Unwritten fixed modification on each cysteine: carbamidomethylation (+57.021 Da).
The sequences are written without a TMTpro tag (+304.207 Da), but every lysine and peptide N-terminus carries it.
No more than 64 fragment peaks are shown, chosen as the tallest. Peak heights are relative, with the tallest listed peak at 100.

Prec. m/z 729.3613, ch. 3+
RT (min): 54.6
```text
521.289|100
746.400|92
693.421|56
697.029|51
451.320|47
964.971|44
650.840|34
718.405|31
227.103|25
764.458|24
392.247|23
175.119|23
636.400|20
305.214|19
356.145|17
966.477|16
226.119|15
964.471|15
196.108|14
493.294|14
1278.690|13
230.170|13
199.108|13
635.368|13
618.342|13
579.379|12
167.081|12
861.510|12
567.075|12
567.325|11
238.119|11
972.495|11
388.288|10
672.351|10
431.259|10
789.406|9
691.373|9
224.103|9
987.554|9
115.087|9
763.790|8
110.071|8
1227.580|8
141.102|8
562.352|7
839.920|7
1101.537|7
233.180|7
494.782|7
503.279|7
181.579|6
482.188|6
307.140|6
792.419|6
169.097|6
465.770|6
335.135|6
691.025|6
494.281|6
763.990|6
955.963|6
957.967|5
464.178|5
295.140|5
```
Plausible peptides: {"SEPQPEEGS[+79.9663]PAGGQK": 0.99}
Modifications: phosphorylation on S9
Chemical formula: C77[13C]14H147N20[15N]4O35P
Theoretical neutral mass: 2185.0549 Da
Share of listed intensity explained: 59%
Bonds covered: 12 of 14
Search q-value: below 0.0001
Observed mass: 2185.062 Da
Fragment matches:
```text
521.289|100 = b2
746.400|92 = b4
693.421|56 = y4
697.029|51 = unassigned
451.320|47 = y1
964.971|44 = unassigned
650.840|34 = unassigned
718.405|31 = a4
227.103|25 = EP internal
764.458|24 = y5
392.247|23 = b1
175.119|23 = unassigned
636.400|20 = y3
305.214|19 = cleaved tag
356.145|17 = PEE internal
966.477|16 = unassigned
226.119|15 = PQ internal
964.471|15 = unassigned
196.108|14 = unassigned
493.294|14 = a2
1278.690|13 = unassigned
230.170|13 = unassigned
199.108|13 = EP-CO internal
635.368|13 = unassigned
618.342|13 = b3
579.379|12 = y2
167.081|12 = unassigned
861.510|12 = y6
567.075|12 = unassigned
567.325|11 = unassigned
238.119|11 = unassigned
972.495|11 = b6
388.288|10 = unassigned
672.351|10 = unassigned
431.259|10 = y6++
789.406|9 = unassigned
691.373|9 = unassigned
224.103|9 = unassigned
987.554|9 = y8-H3PO4
115.087|9 = unassigned
763.790|8 = unassigned
110.071|8 = unassigned
1227.580|8 = b9-H3PO4
141.102|8 = PA-CO internal
562.352|7 = y2-NH3
839.920|7 = unassigned
1101.537|7 = b7
233.180|7 = unassigned
494.782|7 = y8-H3PO4++ isotope
503.279|7 = b2-H2O
181.579|6 = unassigned
482.188|6 = unassigned
307.140|6 = unassigned
792.419|6 = unassigned
169.097|6 = PA internal
465.770|6 = y7-H3PO4++
335.135|6 = unassigned
691.025|6 = unassigned
494.281|6 = y8-H3PO4++
763.990|6 = unassigned
955.963|6 = unassigned
957.967|5 = unassigned
464.178|5 = unassigned
295.140|5 = unassigned
```

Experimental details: Sample origin: Homo sapiens. Sample details: material: cortical organoids. Cleaved with trypsin. Data were collected with HCD fragmentation on Orbitrap Fusion Lumos.